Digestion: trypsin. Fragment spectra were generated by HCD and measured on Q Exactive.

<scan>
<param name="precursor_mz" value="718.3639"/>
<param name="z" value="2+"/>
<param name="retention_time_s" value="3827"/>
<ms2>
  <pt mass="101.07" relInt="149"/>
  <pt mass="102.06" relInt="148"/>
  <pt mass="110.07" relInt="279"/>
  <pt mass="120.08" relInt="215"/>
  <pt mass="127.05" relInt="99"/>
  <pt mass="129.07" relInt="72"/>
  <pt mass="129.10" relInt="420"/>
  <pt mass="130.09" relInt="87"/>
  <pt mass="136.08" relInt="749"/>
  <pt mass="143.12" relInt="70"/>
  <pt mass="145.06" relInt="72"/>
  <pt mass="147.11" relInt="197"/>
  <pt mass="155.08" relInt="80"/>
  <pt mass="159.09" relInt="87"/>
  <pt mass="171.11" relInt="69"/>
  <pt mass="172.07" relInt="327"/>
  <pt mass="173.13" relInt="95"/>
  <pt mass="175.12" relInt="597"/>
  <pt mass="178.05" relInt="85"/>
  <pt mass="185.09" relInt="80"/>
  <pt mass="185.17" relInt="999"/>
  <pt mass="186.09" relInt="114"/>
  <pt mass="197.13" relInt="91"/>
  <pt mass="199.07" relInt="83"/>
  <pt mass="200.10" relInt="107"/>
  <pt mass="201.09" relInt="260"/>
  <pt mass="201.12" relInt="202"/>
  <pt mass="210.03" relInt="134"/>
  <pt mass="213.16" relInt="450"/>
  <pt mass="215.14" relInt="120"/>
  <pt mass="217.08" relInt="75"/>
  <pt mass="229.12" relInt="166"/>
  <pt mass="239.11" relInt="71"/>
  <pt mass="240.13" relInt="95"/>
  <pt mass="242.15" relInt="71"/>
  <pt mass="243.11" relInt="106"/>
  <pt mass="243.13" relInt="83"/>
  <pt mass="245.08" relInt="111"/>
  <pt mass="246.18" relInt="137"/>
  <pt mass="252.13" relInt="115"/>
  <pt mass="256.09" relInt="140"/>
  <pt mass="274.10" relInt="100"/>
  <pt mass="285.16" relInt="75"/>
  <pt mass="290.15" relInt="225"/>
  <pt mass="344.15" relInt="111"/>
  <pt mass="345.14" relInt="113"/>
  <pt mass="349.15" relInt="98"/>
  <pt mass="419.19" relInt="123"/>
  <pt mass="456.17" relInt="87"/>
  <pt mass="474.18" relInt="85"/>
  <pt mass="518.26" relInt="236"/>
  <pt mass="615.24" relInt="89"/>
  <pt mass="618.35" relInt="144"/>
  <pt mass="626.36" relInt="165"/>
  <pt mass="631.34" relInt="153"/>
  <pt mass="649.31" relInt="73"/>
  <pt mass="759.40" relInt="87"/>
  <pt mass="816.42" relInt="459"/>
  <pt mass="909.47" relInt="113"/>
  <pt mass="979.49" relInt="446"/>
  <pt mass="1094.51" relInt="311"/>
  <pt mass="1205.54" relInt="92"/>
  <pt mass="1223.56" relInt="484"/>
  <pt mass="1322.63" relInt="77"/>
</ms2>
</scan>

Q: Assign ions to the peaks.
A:
* 175.12 = y1+
* 290.15 = y2+
* 419.19 = y3+
* 518.26 = y4+
* 631.34 = y5+
* 759.40 = y6+
* 816.42 = y7+
* 979.49 = y8+
* 1094.51 = y9+
* 1223.56 = y10+
* 1322.63 = y11+
* 213.16 = b2+
* 1205.54 = y10-H2O+
* 185.17 = a2+
* 186.09 = int. GQ
* 201.12 = int. VE-CO
* 217.08 = int. ED-CO
* 229.12 = int. VE
* 242.15 = int. QI
* 245.08 = int. ED
* 344.15 = int. VED
* 349.15 = int. YGQ
* 101.07 = Imm-Q
* 102.06 = Imm-E
* 136.08 = Imm-Y

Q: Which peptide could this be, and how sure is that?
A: IVEDYGQIVEDR - good, 90%

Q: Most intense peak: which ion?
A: Ion a2+ is the peak at m/z 185.17: the first 2 residues (IV), charge 1+, minus CO.

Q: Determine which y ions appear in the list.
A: y1, y2, y3, y4, y5, y6, y7, y8, y9, y10 and y11.

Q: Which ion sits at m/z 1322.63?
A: It is y11+ at m/z 1322.63: the last 11 residues (VEDYGQIVEDR), charge 1+.

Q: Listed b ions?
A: b2.